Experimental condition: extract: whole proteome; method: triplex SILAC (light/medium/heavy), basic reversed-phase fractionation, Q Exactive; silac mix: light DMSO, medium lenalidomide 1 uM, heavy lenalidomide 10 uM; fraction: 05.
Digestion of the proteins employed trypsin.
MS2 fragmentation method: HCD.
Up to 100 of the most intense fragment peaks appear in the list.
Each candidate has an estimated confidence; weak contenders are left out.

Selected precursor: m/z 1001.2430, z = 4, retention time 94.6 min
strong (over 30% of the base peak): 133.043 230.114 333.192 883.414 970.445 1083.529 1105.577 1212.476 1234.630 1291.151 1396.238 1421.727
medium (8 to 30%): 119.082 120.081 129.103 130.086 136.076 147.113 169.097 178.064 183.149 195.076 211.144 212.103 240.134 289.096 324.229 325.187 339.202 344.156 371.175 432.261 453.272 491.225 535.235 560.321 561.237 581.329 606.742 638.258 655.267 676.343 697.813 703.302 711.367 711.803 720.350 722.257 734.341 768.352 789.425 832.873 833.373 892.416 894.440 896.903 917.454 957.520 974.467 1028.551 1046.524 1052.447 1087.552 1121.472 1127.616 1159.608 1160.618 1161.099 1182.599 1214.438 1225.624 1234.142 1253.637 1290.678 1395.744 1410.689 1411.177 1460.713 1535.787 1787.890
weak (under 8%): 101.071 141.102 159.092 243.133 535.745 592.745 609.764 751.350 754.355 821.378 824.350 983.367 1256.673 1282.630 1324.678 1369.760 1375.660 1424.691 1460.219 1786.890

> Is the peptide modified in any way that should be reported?
Yes (carbamidomethylation on C9, carbamidomethylation on C10 and carbamidomethylation on C30).

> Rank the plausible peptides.
TQNFKDSAC[Carbamidomethyl]C[Carbamidomethyl]PLLEQPNIVHDLPAAVLSYC[Carbamidomethyl]QVWK - 99%

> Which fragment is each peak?
101.071 (immonium Q), 120.081 (immonium F), 129.103 (y1-18), 130.086 (y1-17), 133.043 (immonium C(cam)), 136.076 (immonium Y), 141.102 (int(PA-28)), 147.113 (y1), 159.092 (immonium W), 169.097 (int(PA)), 183.149 (int(PL-28)), 211.144 (int(PL)), 212.103 (b2-18), 230.114 (b2), 240.134 (int(PAA)), 243.133 (int(LE)), 289.096 (int(C[Carbamidomethyl]Q)), 324.229 (int(PLL)), 325.187 (int(PNI)), 333.192 (y2), 339.202 (int(PAAV)), 344.156 (b3), 371.175 (int(C[Carbamidomethyl]PL)), 432.261 (y3), 453.272 (int(PLLE)), 491.225 (b4), 560.321 (y4), 581.329 (int(PLLEQ)), 606.742 (b10(2+)), 655.267 (b11(2+)), 676.343 (int(PNIVHD)), 703.302 (b12-17(2+)), 711.367 (y12(2+)), 711.803 (b12(2+)), 720.350 (y5), 734.341 (b6), 768.352 (b13(2+)), 821.378 (b7), 832.873 (b14(2+)), 833.373 (b14(2+) 13C), 883.414 (y6), 892.416 (b8), 896.903 (b15(2+)), 970.445 (y7), 1052.447 (b9), 1083.529 (y8), 1105.577 (y19(2+)), 1161.099 (y20-17(2+)), 1182.599 (y9), 1212.476 (b10), 1225.624 (y21-17(2+)), 1253.637 (y10), 1290.678 (y22(2+)), 1324.678 (y11), 1395.744 (y24(2+)), 1396.238 (y24(2+) 13C), 1410.689 (b25(2+)), 1421.727 (y12), 1460.219 (b26(2+)), 1460.713 (b26(2+) 13C), 1786.890 (y15), 1787.890 (y15 13C)

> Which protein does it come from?
Proteasome assembly chaperone 1 (PSMG1, O95456), residues 194 to 227.